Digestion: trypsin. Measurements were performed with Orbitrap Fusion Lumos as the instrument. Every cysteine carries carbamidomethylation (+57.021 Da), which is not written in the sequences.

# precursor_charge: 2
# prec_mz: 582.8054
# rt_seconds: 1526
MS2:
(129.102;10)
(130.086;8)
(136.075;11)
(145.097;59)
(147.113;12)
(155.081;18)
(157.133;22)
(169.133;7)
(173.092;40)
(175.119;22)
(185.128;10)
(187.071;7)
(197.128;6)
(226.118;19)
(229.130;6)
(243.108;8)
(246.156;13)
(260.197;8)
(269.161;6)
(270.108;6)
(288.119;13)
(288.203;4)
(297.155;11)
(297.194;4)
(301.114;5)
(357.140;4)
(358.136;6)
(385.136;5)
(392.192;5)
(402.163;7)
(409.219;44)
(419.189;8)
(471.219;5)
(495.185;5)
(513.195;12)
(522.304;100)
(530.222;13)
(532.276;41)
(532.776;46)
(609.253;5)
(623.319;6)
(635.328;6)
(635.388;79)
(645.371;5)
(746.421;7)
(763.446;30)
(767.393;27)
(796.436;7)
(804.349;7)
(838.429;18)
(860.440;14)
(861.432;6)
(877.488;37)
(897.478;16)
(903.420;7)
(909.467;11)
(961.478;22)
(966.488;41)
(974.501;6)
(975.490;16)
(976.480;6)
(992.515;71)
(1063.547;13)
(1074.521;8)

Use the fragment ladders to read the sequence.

Neutral mass 1163.596 Da (precursor m/z 582.8054, 2+).

y ladder, starting at 19.018 for water plus a proton, read from the C-terminus:
y1 175.119: +156.101 = R
y2 246.156: +71.037 = A
y3 409.219: +163.063 = Y
y4 522.304: +113.085 = L/I
y5 635.388: +113.084 = L/I
y6 763.446: +128.058 = Q
y7 877.488: +114.042 = N
y8 992.515: +115.027 = D
y9 1063.547: +71.032 = A
The gap from the last y ion to the whole peptide (MH+) is 101.06, which corresponds to T

b ions in order from the N-terminus, measured from a proton (1.007):
b2 173.092: +172.085 = a gap (could be A + T, in either order)
b3 288.119: +115.027 = D
b4 402.163: +114.044 = N
b5 530.222: +128.059 = Q

Assigned peptide TADNQIIYAR, theoretical mass 1163.593 Da. Telling L from I takes more than these masses.

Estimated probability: 99%
Fragment annotation: 175.119 y1, 246.156 y2, 409.219 y3, 522.304 y4, 635.388 y5, 763.446 y6, 877.488 y7, 992.515 y8, 1063.547 y9, 532.276 y9²⁺, 173.092 b2, 288.119 b3, 402.163 b4, 530.222 b5, 229.130 y2-NH3, 392.192 y3-NH3, 746.421 y6-NH3, 974.501 y8-H2O, 975.490 y8-NH3, 155.081 b2-H2O, 270.108 b3-H2O, 385.136 b4-NH3, 513.195 b5-NH3, 145.097 a2, 187.071 internal AD, 243.108 internal NQ, 301.114 internal ADN, 358.136 internal DNQ, 471.219 internal DNQI, 136.075 immonium Y, 532.776 y9²⁺ M+1